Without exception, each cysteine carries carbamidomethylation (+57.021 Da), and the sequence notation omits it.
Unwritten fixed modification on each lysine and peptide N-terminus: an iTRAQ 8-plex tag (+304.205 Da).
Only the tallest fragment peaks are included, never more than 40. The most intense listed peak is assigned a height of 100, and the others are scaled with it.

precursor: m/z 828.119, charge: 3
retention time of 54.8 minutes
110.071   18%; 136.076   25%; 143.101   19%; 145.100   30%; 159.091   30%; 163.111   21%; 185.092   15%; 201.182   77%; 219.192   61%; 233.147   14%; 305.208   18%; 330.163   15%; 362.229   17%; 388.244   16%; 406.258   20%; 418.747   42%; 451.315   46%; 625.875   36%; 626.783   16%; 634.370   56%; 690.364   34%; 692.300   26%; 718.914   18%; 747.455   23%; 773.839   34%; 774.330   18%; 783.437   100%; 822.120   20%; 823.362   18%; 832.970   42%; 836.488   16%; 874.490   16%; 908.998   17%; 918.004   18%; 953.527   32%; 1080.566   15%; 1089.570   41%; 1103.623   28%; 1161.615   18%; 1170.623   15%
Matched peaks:
* 159.091 = W immonium
* 406.258 = b(1)
* 418.747 = y(4)^2+
* 451.315 = y(1)
* 634.370 = b(3)
* 690.364 = y(8)^2+
* 747.455 = b(4)
* 822.120 = parent-H2O^3+
* 836.488 = y(4)
* 1080.566 = y(6)
* 1103.623 = b(7)
Potential peptides:
1) TIDILQDWLEDNRDK 0.99
Explained intensity: 29%
Cleavages seen: 7 of 14
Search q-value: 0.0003
Source protein: Glycosyl transferase family 25 domain-containing protein (C7M84_009553, A0A3R7Q9L8)
Protein's organism: Penaeus vannamei
Measured neutral mass: 2481.335 Da
Stretches of unproven order: I2-D3, L5-D7, W8-L9, E10-D11, N12-D14

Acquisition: Organism of origin: Penaeus vannamei. The sample: material: hepatopancreas; treatment: white spot syndrome virus infection; time: 12 h post infection. The proteins had been digested by trypsin. The peptides were measured on Q Exactive HF.